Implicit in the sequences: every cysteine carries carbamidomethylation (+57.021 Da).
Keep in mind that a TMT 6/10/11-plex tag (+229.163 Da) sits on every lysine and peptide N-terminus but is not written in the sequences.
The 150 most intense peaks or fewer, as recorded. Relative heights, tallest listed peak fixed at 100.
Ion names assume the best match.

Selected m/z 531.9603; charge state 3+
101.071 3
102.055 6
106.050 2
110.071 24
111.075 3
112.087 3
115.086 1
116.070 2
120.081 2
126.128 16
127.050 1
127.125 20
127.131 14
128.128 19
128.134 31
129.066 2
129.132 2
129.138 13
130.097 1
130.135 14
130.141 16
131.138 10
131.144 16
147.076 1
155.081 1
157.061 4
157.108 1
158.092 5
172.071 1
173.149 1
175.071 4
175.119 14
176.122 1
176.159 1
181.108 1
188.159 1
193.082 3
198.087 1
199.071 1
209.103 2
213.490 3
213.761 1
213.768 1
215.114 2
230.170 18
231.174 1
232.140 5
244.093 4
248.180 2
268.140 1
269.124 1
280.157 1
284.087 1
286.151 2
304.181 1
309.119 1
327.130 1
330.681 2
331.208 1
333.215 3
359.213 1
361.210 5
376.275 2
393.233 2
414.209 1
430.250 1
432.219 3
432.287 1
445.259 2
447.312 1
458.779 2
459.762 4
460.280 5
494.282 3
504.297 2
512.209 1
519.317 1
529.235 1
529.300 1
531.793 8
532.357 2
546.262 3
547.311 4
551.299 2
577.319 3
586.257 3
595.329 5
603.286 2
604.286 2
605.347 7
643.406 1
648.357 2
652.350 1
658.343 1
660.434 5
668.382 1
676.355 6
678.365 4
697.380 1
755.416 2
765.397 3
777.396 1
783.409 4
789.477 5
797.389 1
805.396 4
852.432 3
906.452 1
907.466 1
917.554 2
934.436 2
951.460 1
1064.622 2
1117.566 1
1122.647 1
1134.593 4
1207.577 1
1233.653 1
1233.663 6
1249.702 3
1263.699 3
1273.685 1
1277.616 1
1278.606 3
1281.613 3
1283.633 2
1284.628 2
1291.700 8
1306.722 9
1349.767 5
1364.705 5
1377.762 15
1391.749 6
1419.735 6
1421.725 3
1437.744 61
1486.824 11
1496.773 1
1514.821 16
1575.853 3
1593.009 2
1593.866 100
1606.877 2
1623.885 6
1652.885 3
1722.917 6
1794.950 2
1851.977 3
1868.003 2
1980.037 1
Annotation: immonium Q at 101.071; immonium E at 102.055; immonium R-NH3 at 112.087; reporter ion at 126.128; reporter ion at 127.125; reporter ion at 127.131; reporter ion at 128.128; reporter ion at 128.134; reporter ion at 129.132; reporter ion at 129.138; reporter ion at 130.135; reporter ion at 130.141; reporter ion at 131.138; reporter ion at 131.144; y1-H2O at 157.108; y1-NH3 at 158.092; y1 at 175.119; y1 isotope at 176.122; intact tag at 230.170; intact tag isotope at 231.174; y2-NH3 at 286.151; a1 at 333.215; b1 at 361.210; a2 at 432.287; y5++ at 459.762; b2 at 460.280; a3 at 519.317; b3-H2O at 529.300; b3 at 547.311; y3-NH3 at 643.406; a4 at 648.357; b4-H2O at 658.343; y3 at 660.434; b4 at 676.355; a5 at 777.396; y4 at 789.477; b5 at 805.396; b6 at 934.436; y7-NH3 at 1117.566; y7 at 1134.593; y8 at 1233.663; a7 at 1263.699; b7-H2O at 1273.685; b7 at 1291.700; parent at 1593.866
Best hit: MVSEEEKQR
Estimated probability: 99%
Formula: C61[13C]8H118N16[15N]2O22S | Explained intensity: 53% | Backbone bonds with an ion: 8 of 8 | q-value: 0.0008 | From protein: Coiled-coil domain-containing protein 43 (CCDC43, Q96MW1) | Protein positions: 119-127

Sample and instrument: Origin (species): Homo sapiens. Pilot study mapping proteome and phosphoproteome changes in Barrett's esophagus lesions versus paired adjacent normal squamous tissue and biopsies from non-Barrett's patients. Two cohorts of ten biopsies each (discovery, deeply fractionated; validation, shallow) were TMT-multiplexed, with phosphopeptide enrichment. Recorded for this sample: material: esophageal biopsy; multiplexed: Barrett's esophagus, paired adjacent normal and non-Barrett's control biopsies. Cleavage enzyme: trypsin. Instrument: Q Exactive HF-X. Fragment m/z values are singly charged equivalents where a charge could be assigned, and as recorded otherwise.